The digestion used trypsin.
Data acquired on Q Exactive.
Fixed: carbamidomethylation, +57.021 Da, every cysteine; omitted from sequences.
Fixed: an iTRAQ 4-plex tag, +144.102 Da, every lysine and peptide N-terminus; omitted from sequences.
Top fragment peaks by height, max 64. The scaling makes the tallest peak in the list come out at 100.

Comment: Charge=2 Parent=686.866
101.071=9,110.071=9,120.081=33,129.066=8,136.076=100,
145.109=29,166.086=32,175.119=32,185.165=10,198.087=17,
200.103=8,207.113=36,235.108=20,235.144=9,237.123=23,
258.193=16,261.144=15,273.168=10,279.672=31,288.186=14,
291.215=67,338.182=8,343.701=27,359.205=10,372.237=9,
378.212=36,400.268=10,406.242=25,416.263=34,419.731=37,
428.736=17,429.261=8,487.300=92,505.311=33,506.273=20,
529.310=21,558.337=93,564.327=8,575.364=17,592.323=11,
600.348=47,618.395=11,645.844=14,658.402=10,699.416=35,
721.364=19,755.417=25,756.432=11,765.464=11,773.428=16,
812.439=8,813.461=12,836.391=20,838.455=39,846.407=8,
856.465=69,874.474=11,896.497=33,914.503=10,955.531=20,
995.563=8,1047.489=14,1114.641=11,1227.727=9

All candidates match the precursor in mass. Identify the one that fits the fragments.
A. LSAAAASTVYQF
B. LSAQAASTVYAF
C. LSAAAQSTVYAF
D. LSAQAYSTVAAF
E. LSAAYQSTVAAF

LSAAAQSTVYAF, labeled C.

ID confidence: confident
Annotation: {"136.076": "immonium Y", "558.337": "b5", "487.300": "b4", "856.465": "b8-18", "416.263": "b3", "120.081": "immonium F", "166.086": "y1", "145.109": "intact tag", "755.417": "b7-18", "237.123": "y2", "955.531": "b9-18", "258.193": "b1", "773.428": "b7", "874.474": "b8", "101.071": "immonium Q"}